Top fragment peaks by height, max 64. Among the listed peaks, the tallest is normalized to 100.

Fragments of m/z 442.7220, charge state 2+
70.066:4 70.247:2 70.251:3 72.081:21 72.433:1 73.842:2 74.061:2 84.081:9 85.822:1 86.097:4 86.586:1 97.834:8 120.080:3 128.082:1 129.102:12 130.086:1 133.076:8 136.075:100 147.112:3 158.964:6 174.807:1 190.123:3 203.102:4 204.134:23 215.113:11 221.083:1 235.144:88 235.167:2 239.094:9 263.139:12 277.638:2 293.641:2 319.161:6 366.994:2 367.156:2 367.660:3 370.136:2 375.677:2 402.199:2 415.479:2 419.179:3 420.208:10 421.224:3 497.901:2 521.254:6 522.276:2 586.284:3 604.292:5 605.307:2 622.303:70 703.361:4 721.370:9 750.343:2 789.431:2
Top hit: YVTTTDGK (99%)
Modifications: none; Elemental formula: C38H61N9O15; Intensity explained: 79%; Bonds covered: 7 of 7; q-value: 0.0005; Observed mass: 883.429 Da
Labelled peaks:
136.075  immonium Y
235.144  a2
622.303  y6
204.134  y2
72.081  immonium V
129.102  y1-H2O
263.139  b2
420.208  y4
84.081  immonium K-NH3
721.370  y7
319.161  y3
521.254  y5
604.292  y6-H2O
203.102  int. TT
703.361  y7-H2O
419.179  int. TTTD
147.112  y1
74.061  immonium T
402.199  y4-H2O
130.086  y1-NH3

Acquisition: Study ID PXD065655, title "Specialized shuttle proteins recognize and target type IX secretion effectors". Source organism: Flavobacterium johnsoniae. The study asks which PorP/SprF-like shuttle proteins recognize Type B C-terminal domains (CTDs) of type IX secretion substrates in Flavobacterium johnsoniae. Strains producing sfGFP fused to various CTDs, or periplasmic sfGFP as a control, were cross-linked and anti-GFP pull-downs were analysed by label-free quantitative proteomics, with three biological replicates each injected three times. Conditions of this sample: strain: CJ1827 (streptomycin-resistant derivative of ATCC 17061); material: cell lysate; medium: Casitone Yeast Extract (CYE); extract: anti-GFP co-immunoprecipitation after DSSO cross-linking. Cleaved with trypsin. Spectrometer: Q Exactive Plus. Processing: isotope clusters collapsed and converted to charge 1; other peaks left as measured.